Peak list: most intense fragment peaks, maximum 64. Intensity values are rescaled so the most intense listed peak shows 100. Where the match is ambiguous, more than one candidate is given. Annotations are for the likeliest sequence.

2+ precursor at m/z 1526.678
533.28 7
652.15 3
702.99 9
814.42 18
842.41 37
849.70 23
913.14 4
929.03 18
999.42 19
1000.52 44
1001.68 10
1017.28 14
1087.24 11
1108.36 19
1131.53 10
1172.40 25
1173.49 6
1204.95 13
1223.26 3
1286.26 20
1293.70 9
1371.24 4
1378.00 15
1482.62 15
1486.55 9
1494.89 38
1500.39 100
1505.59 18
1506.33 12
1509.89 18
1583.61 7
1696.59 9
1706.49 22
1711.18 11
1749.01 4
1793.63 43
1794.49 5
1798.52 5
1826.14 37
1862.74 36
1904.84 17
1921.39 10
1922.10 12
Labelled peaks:
y_5 652.15
y_7 913.14
y_10 1172.40
y_13 1505.59
y_15 1706.49
y_16 1793.63
y_24 2+ 1378.00
b_10 1131.53
y_17-NH3 1904.84
b_16-NH3 1749.01
b_17-H2O 1862.74
y_8 or b_9-H2O 1000.52
y_10 13C 1173.49
y_16 13C 1794.49
Potential peptides:
* LLASEIYDILQSSNM[+15.9949]ADGDSFNEM[+15.9949]NSR, fairly confident
Monoisotopic mass: 3051.3437 Da
Intensity explained: 33%
Bond coverage: 8 of 26
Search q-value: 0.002
Protein's organism: Homo sapiens
Observed mass: 3051.341 Da

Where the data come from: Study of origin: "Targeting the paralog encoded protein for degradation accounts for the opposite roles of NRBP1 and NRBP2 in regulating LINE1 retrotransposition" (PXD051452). The sample was sourced from Homo sapiens. The sample: strain: MCF-7; material: cells; extract: immunoprecipitate, in-gel trypsin digest. Digestion of the proteins employed trypsin. Expect fragment mass errors of up to 0.5 m/z.